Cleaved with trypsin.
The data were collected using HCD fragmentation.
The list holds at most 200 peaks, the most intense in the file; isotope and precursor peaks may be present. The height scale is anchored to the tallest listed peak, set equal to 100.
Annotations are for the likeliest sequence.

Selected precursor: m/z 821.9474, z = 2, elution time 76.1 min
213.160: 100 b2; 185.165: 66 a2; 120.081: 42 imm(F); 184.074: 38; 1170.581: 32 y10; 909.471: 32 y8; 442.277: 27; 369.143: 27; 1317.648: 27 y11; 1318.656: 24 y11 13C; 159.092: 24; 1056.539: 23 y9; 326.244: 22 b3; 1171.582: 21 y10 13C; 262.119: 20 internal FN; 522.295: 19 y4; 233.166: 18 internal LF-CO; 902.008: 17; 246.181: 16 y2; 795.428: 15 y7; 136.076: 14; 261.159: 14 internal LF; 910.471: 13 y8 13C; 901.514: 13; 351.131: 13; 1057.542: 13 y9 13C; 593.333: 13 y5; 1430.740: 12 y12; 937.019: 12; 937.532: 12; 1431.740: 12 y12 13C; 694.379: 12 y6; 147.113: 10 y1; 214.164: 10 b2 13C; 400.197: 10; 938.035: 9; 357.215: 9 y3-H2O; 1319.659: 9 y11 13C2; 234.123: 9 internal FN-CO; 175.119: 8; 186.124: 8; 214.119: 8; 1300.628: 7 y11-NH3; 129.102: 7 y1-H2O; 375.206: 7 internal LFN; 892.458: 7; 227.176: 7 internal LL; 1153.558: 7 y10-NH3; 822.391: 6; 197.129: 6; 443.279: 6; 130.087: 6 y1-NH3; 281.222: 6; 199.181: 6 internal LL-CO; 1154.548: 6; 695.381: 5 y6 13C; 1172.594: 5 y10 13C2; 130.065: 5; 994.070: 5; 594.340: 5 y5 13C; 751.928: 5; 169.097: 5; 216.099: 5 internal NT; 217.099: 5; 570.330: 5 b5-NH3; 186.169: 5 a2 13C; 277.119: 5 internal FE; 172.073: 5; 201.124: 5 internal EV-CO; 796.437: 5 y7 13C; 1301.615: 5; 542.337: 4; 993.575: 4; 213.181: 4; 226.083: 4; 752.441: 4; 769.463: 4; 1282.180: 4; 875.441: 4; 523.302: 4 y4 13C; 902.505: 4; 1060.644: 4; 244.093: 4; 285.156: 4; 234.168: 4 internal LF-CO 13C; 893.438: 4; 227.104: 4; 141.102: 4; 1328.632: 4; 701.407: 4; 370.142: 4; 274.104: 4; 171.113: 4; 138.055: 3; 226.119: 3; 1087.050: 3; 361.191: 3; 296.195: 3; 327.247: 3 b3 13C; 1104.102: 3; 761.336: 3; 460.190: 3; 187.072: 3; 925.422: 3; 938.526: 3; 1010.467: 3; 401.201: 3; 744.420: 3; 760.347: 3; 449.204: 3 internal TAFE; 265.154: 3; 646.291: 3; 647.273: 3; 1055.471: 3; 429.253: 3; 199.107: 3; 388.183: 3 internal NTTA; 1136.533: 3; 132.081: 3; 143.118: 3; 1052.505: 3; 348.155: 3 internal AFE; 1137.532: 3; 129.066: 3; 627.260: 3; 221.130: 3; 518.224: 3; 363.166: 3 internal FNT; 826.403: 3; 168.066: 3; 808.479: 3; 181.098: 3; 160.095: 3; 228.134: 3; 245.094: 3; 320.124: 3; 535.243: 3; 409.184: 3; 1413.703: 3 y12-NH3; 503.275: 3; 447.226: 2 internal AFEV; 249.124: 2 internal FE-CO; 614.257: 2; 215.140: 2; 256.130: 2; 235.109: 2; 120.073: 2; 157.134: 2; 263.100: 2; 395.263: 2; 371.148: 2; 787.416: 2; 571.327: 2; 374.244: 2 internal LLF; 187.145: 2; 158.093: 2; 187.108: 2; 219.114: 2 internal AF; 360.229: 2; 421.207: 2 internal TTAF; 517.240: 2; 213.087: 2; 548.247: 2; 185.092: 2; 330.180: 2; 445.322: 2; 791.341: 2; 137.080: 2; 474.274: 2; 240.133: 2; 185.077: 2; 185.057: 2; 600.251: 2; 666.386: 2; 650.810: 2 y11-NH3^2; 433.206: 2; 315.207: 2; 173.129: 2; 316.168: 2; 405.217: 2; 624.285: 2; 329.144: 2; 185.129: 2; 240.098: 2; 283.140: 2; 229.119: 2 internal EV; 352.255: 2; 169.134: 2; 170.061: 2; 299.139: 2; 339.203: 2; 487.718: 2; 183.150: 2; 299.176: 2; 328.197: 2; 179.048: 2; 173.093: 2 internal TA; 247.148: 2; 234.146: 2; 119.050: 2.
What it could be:
1. VLLFNFNTTAFEVK | 99%
Modifications: none
Molecular formula: C79H119N17O21
Monoisotopic mass: 1641.8766 Da
Precursor error: +2.2 ppm
Backbone bonds with an ion: 11 of 13
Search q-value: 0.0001
Stretches of unproven order: V1-L2, F11-E12